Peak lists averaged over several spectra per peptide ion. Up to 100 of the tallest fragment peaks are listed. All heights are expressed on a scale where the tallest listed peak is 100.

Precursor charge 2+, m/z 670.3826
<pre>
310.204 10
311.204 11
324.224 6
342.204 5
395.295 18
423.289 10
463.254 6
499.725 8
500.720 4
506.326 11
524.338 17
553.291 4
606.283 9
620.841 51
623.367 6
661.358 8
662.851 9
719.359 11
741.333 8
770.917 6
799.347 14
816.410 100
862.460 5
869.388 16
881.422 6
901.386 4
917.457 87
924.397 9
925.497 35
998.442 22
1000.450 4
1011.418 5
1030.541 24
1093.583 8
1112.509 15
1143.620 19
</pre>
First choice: VPLITPITSENR [near certain]
PTMs: none
Theoretical neutral mass: 1338.7507 Da
Intensity explained: 61%
Cleavages seen: 7 of 11
Annotated peaks: 606.283: y5 | 719.359: y6 | 816.410: y7 | 917.457: y8 | 1030.541: y9 | 1143.620: y10 | 620.841: y11 2+ | 423.289: b4 | 524.338: b5 | 506.326: b5-H2O | 395.295: a4 | 324.224: internal PLI

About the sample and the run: Taxon: Zea mays. The method of fragmentation was CID.